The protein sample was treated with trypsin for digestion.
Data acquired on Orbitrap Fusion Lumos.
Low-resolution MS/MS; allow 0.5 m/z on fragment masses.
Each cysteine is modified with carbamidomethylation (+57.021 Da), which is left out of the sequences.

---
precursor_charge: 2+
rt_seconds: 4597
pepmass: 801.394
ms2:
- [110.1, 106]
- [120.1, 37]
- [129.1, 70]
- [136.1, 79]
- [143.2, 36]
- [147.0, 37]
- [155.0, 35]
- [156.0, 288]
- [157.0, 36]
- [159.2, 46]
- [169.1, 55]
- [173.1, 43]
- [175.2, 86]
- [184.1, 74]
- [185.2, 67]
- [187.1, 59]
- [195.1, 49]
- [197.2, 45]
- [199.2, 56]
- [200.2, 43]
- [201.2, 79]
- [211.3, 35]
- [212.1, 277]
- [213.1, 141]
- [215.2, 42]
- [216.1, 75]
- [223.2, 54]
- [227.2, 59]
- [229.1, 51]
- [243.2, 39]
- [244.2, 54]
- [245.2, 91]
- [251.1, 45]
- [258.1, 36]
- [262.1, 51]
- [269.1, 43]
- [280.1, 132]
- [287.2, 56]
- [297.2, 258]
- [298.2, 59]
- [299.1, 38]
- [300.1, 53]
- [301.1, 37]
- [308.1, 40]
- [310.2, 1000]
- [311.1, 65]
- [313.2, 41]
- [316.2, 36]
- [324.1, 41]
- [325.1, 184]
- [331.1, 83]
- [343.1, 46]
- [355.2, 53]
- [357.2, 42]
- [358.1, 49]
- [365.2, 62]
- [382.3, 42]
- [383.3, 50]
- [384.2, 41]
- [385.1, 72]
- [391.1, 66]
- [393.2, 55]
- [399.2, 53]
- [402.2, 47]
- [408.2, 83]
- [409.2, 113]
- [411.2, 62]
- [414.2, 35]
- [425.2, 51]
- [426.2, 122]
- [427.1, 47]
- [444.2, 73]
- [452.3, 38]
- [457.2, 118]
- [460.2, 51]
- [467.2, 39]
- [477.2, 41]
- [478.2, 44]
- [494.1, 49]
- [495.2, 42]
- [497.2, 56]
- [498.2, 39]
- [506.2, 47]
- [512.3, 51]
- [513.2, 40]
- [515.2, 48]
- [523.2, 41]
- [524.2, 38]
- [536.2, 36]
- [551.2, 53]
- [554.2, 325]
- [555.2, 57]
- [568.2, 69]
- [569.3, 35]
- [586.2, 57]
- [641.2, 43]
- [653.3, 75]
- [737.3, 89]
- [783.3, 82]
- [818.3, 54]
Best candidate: (+26.02)-QGITCYSLVPFPGH [highly likely, 90%]
Mods: an acetaldehyde adduct on the N-terminus
Monoisotopic mass: 1600.7708 Da
Intensity explained: 47%
Bonds covered: 10 of 13
Neutral mass: 1600.773 Da
Order not shown by the fragments: Q1-G2, Y6-L8
Fragment ions:
m/z 156.0: y1
m/z 213.1: y2
m/z 310.2: y3
m/z 457.2: y4
m/z 554.2: y5
m/z 653.3: y6
m/z 212.1: b2
m/z 325.1: b3
m/z 426.2: b4
m/z 586.2: b5
m/z 536.2: y5-H2O
m/z 308.1: b3-NH3
m/z 408.2: b4-H2O
m/z 409.2: b4-NH3
m/z 568.2: b5-H2O
m/z 818.3: b7-H2O
m/z 184.1: a2
m/z 297.2: a3
m/z 110.1: immonium H
m/z 120.1: immonium F
m/z 136.1: immonium Y
m/z 427.1: b4 iso1
m/z 555.2: y5 iso1